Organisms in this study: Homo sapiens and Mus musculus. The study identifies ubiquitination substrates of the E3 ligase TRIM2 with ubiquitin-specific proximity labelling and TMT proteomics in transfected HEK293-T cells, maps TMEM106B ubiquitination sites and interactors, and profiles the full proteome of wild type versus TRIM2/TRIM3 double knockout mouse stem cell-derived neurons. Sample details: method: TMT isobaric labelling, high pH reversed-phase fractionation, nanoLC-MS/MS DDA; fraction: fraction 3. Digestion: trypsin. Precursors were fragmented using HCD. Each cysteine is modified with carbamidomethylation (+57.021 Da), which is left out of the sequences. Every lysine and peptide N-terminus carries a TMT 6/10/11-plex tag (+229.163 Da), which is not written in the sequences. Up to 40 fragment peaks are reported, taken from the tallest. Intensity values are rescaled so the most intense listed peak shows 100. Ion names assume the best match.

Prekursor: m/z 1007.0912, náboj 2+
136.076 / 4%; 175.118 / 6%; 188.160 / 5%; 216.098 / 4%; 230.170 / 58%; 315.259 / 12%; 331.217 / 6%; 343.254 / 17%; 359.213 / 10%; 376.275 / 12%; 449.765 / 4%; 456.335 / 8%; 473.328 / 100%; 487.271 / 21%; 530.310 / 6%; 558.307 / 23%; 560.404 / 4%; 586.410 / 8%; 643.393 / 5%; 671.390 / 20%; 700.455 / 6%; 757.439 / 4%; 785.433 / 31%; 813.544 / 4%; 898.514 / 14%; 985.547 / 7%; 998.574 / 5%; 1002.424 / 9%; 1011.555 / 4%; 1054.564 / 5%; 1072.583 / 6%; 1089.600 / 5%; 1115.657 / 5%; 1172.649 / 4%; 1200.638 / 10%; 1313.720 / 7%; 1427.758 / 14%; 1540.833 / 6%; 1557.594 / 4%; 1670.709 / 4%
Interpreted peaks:
376.275  y1
473.328  y2
586.410  y3
700.455  y4
813.544  y5
1115.657  y8
359.213  b1
487.271  b2
558.307  b3
671.390  b4
785.433  b5
898.514  b6
985.547  b7
1072.583  b8
1200.638  b9
1313.720  b10
1427.758  b11
1540.833  b12
1054.564  b8-H2O
331.217  a1
530.310  a3
643.393  a4
757.439  a5
1172.649  a9
998.574  precursor-NH3^2
216.098  internal SQ
230.170  tag ion
Likeliest peptide: EQALNLSSQLNIPK - 99%
Modifications: only the fixed ones
Molecular formula: C83[13C]8H155N21[15N]2O27
Precursor error: +0.3 ppm
Explained intensity: 82%
From protein: Protein PTHB1 (Bbs9, Q811G0)
Residues: 789-802
Species: Mus musculus
Precursor neutral mass: 2012.168 Da
Order not shown by the fragments: none